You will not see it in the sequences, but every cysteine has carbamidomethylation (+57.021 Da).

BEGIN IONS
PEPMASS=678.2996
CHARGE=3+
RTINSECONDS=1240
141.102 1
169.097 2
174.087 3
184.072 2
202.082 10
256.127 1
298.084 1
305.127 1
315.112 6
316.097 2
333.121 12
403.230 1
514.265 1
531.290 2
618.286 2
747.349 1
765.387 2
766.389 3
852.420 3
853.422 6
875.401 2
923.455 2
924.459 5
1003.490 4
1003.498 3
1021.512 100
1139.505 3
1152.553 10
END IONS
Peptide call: EYSSELNAPSQESDSHPR (low, 60%); alternatively something else (low, 40%)
Observed mass: 2031.877 Da
Annotated peaks:
1139.505  y10

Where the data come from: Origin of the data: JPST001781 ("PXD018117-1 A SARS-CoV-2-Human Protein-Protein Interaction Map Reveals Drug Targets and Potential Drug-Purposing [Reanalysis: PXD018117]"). Protease for the digest: trypsin. Analysis was carried out on Q Exactive Plus.